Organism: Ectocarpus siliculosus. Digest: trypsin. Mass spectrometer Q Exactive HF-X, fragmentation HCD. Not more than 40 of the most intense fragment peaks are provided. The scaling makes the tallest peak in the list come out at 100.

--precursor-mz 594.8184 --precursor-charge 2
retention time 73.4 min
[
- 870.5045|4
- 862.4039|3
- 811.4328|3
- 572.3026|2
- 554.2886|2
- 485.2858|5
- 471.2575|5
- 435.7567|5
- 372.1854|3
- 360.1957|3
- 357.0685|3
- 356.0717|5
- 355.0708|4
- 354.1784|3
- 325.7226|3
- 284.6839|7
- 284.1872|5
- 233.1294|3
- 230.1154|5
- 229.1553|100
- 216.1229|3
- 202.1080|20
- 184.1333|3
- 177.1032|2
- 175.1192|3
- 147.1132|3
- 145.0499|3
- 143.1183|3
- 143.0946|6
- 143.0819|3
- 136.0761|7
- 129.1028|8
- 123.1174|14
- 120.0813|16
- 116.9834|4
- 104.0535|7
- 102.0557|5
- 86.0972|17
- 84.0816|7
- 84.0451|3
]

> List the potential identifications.
AATQVTGVTMPL
Estimated probability: 99%

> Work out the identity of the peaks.
- 84.05: Q-17 immonium
- 86.10: L/I immonium
- 104.05: M immonium
- 143.08: b2
- 229.16: y2
- 230.12: int TQ
- 354.18: b4-18
- 360.20: y3
- 372.19: b4
- 471.26: b5
- 554.29: b6-18
- 572.30: b6
- 811.43: b9-18

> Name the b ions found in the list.
b2, b4, b5 and b6.

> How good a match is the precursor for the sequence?
Expected m/z 594.8183; deviation +0.2 ppm.

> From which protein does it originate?
60S ribosomal protein L13 (Esi_0084_0036, D7G7K6), residues 145 to 156.